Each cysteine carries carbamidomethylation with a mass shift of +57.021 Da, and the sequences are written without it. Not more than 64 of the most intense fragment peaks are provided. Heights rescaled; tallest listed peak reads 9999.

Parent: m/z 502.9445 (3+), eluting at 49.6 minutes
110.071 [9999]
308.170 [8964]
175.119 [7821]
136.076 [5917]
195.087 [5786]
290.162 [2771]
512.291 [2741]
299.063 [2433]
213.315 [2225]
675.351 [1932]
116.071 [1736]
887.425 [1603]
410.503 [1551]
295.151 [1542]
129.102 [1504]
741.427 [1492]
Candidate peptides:
- HGIPVVQTYSLHR (0.90)
Modifications: none; Formula: C68H107N21O18; Precursor mass error: +0.9 ppm; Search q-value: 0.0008; Residues the ladder does not order: H1-G2, P4-T8, S10-H12
Annotation: immonium H at 110.07, immonium Y at 136.08, y1 at 175.12, b2 at 195.09, b3-H2O at 290.16, y2-NH3 at 295.15, b3 at 308.17, y4 at 512.29, y5 at 675.35, y7-NH3 at 887.43

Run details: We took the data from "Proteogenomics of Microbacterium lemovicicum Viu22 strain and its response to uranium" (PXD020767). The specimen is from Microbacterium sp. LEw-1055. Proteins separated by SDS-PAGE, bands sliced and digested with trypsin; peptides analysed by nanoLC-MS/MS on a Q Exactive HF with a 180-min gradient. Conditions of this sample: strain: Viu22. Peptides were produced with trypsin as the protease. Instrument for these spectra: Q Exactive HF.